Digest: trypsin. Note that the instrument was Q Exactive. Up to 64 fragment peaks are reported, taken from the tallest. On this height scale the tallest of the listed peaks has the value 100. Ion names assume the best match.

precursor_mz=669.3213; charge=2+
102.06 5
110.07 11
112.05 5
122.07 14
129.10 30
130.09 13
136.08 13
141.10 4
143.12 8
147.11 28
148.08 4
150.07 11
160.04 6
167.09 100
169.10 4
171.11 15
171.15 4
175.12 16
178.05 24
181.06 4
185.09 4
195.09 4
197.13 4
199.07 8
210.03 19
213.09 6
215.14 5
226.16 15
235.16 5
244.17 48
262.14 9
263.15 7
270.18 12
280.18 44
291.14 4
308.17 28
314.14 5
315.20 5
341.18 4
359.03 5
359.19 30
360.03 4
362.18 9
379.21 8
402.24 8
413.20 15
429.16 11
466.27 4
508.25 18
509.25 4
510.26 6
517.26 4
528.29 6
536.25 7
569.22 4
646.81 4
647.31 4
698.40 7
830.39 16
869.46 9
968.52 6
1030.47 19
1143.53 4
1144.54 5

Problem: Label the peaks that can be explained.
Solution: {"102.06": "imm(E)", "110.07": "imm(H)", "129.10": "y1-H2O", "130.09": "y1-NH3", "141.10": "AP-CO internal", "147.11": "y1", "167.09": "a1", "169.10": "AP internal", "195.09": "b1", "226.16": "y2-H2O", "244.17": "y2", "280.18": "a2", "308.17": "b2", "314.14": "PTD internal", "315.20": "y3", "379.21": "b3", "402.24": "y4", "429.16": "PTDD internal", "508.25": "b4", "517.26": "y5", "830.39": "y8", "1030.47": "y10"}

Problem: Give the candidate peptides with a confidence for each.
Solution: {"(cam)-HLAEPTDDSAPK": "90%"}

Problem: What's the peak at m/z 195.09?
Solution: The peak at m/z 195.09 belongs to b1, i.e. the first residue (H), charge 1+.

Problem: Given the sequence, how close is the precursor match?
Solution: m/z (calc) = 669.3202; error = +1.6 ppm.

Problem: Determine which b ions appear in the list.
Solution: b1, b2, b3 and b4.

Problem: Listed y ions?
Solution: y1, y2, y3, y4, y5, y8 and y10.